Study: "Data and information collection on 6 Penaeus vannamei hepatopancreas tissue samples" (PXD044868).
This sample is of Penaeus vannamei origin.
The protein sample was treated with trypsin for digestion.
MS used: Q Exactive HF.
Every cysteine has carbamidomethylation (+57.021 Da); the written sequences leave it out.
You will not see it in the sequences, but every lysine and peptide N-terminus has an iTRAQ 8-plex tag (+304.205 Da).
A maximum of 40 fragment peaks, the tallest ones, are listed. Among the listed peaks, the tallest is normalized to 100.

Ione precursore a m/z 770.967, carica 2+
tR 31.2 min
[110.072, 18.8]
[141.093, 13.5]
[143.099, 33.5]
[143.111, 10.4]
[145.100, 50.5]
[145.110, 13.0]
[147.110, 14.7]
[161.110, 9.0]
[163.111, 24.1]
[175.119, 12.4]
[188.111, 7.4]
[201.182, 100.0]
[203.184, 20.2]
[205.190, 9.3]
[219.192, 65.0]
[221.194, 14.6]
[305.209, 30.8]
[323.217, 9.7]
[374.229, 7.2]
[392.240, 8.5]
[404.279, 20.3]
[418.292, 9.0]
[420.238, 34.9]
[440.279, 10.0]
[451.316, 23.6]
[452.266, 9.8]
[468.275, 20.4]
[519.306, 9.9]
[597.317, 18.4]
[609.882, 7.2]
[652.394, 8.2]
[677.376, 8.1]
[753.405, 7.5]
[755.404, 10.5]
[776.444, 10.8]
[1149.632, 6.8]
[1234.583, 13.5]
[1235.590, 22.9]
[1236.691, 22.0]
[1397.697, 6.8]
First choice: DVGTVISNK (0.90)
Modified residues: only the fixed ones
Intensity explained: 18%
Organism: Penaeus vannamei
Stretches of unproven order: G3-T4, S7-N8
Ions assigned:
305.209  whole tag
392.240  a1
420.238  b1
451.316  y1
519.306  b2
652.394  y3
677.376  b4
776.444  b5